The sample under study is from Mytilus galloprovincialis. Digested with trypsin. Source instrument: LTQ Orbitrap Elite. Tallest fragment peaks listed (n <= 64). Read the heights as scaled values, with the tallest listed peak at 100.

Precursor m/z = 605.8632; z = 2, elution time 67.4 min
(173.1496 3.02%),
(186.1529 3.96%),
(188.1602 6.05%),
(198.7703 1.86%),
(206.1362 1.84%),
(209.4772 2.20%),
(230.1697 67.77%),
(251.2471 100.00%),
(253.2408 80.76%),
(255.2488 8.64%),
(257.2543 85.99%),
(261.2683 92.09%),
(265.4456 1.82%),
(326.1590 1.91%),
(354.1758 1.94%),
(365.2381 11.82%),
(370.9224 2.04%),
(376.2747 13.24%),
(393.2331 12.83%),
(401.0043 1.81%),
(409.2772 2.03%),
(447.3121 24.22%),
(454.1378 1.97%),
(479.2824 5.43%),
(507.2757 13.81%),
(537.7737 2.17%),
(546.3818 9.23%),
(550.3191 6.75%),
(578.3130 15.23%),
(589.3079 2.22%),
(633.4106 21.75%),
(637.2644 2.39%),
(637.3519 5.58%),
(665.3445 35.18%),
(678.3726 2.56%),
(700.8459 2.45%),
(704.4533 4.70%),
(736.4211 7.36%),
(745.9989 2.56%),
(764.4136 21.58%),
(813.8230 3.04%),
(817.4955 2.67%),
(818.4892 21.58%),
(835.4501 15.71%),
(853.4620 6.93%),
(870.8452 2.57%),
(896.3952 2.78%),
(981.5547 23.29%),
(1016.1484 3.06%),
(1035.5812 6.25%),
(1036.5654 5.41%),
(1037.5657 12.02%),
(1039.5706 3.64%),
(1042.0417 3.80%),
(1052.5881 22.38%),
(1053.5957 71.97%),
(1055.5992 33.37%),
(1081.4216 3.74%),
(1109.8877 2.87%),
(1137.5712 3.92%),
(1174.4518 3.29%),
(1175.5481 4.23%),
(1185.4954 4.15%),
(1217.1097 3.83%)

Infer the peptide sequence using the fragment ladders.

The precursor, m/z 605.8632 with charge state 2+, has neutral mass 1209.712 Da.

y ladder (C-terminus first), start = water + proton (19.018):
y1 376.2747: +357.2569 = K(+229.16)
y2 447.3121: +71.0374 = A
y3 546.3818: +99.0697 = V
y4 633.4106: +87.0288 = S
y5 704.4533: +71.0427 = A
y6 818.4892: +114.0359 = N
Remaining mass between the last y ion and MH+: 392.23 = Y with the terminal +229.16

b ladder from the N-terminus, baseline proton = 1.007:
b1 393.2331: +392.2258 = Y with the terminal +229.16
b2 507.2757: +114.0426 = N
b3 578.3130: +71.0373 = A
b4 665.3445: +87.0315 = S
b5 764.4136: +99.0691 = V
b6 835.4501: +71.0365 = A
Last b -> MH+ - H2O (whole peptide): 357.26 = K(+229.16)

Matched to (tmt)-YNASVAK(tmt), 1209.712 Da calc.

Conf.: 99%
Marked peaks: whole tag (230.1697), a1 (365.2381), y1 (376.2747), b1 (393.2331), y2 (447.3121), a2 (479.2824), b2 (507.2757), y3 (546.3818), a3 (550.3191), b3 (578.3130), y4 (633.4106), a4 (637.3519), b4 (665.3445), y5 (704.4533), a5 (736.4211), b5 (764.4136), y6 (818.4892), b6 (835.4501)